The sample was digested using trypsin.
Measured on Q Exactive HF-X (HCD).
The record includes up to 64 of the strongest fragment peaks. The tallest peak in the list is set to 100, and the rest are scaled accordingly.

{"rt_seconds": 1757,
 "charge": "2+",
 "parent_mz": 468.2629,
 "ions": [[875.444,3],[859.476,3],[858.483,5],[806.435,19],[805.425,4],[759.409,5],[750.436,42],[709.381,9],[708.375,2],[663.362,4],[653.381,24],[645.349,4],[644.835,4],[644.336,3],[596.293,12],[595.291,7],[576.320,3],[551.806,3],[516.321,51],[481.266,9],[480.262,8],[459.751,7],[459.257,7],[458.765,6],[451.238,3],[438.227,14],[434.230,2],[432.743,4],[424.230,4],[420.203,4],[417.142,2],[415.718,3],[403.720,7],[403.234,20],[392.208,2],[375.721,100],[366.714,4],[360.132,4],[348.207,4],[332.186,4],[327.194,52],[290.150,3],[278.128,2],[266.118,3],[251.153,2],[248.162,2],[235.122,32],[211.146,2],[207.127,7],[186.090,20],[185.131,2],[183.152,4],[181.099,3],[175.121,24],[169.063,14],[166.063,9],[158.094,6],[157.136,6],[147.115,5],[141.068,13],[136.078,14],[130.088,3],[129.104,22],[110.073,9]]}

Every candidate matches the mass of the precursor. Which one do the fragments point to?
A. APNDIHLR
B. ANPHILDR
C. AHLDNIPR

Option B.

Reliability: near certain
Fragment assignments:
  375.721 y6^2+
  327.194 y5^2+
  516.321 y4
  750.436 y6
  235.122 int PH
  175.121 y1
  653.381 y5
  403.234 y3
  186.090 b2
  169.063 b2-NH3
  110.073 imm(H)
  459.257 prec-H2O^2+
  459.751 prec-NH3^2+
  207.127 int PH-CO
  158.094 a2
  348.207 int PHI
  420.203 b4
  366.714 y6-H2O^2+
  424.230 y7-NH3^2+
  432.743 y7^2+
  576.320 int PHILD
  266.118 b3-NH3
  290.150 y2
  392.208 a4
  251.153 int HI